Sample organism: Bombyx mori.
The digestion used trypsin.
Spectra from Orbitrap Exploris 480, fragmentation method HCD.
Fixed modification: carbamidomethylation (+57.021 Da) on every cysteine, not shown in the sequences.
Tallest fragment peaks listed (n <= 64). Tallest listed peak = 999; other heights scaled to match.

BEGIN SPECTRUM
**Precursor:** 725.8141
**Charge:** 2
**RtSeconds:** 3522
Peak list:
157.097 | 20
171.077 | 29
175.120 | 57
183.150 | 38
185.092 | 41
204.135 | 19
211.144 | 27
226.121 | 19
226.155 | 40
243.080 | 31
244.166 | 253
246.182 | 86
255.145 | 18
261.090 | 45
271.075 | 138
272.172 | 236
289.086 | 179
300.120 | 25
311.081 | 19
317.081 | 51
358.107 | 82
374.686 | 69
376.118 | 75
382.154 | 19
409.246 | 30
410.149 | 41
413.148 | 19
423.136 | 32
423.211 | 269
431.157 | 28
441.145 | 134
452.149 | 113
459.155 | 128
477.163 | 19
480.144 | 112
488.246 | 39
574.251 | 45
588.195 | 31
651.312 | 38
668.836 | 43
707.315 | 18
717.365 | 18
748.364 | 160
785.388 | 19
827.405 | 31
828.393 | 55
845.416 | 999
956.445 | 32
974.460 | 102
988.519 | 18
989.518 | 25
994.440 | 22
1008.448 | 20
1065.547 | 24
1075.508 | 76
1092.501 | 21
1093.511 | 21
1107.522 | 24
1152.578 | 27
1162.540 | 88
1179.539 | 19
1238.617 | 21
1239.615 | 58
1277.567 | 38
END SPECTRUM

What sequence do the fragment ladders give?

The neutral mass calculated from the precursor m/z 725.8141 and charge 2+ is 1449.614 Da.

y series read C-terminus first; origin at water plus a proton (19.018):
y1 175.120: +156.102 = R
y2 272.172: +97.052 = P
y4 488.246: +216.074 = a gap (could be D + T, or E + S, in either order)
y5 651.312: +163.066 = Y
y6 748.364: +97.052 = P
y7 845.416: +97.052 = P
y8 974.460: +129.044 = E
y9 1075.508: +101.048 = T
y10 1162.540: +87.032 = S
y11 1277.567: +115.027 = D
Last y ion to MH+: 173.05 = M(+15.99) with the terminal +26.02

The b series goes from the N-terminus, and its starting value is a proton (1.007):
b2 289.086: +288.079 = a gap (could be C(+57.02) + Q, in either order)
b3 376.118: +87.032 = S
b4 477.163: +101.045 = T

Sequence with mass gaps: (+26)-M(ox)DSTEPPY<216.074>PR.

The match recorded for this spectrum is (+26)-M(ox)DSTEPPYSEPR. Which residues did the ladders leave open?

SE accounts for the 216.074 gap (calc. 216.075).
The peptide's calculated mass is 1449.608 Da.

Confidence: 90%
Annotated peaks:
- y1+, 175.120
- y2-NH3+, 255.145
- a2+, 261.090
- b2-H2O+, 271.075
- y2+, 272.172
- b2+, 289.086
- b3-H2O+, 358.107
- y6++, 374.686
- b3+, 376.118
- y7++, 423.211
- b4-H2O+, 459.155
- b4+, 477.163
- y4+, 488.246
- int(PPYSE), 574.251
- b5-H2O+, 588.195
- y5+, 651.312
- y6+, 748.364
- y7-H2O+, 827.405
- y7-NH3+, 828.393
- y7+, 845.416
- y8-H2O+, 956.445
- y8+, 974.460
- y9+, 1075.508
- y10+, 1162.540
- y11+, 1277.567